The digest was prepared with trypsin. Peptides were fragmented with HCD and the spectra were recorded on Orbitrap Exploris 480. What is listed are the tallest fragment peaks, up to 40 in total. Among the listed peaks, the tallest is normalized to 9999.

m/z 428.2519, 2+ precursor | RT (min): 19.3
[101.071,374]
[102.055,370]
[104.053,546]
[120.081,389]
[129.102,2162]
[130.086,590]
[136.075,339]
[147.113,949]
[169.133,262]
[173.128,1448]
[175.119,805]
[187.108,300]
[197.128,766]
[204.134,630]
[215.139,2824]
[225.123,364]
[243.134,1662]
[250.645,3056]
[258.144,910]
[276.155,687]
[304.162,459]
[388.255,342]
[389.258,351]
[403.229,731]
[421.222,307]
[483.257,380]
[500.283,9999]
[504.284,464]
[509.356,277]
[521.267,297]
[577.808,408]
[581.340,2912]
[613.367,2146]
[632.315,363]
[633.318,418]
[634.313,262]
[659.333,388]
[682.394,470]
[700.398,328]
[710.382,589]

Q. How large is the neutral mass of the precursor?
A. By the relation M = (m/z − 1.00728) × 2, M is 854.489 Da.

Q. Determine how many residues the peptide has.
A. The peptide has 7 residues.

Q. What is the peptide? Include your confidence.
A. EIIPVER
Match confidence: 0.99

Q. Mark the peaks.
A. a1 102.055 | int(PV-28) 169.133 | y1 175.119 | int(PV) 197.128 | a2 215.139 | b2-18 225.123 | b2 243.134 | y4(2+) 250.645 | y2 304.162 | y3 403.229 | y4-17 483.257 | y4 500.283 | y5 613.367

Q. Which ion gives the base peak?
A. The ion y4 gives the peak at m/z 500.283; it corresponds to the last 4 residues (PVER), charge 1+.

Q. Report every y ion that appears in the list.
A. y1, y2, y3, y4 and y5.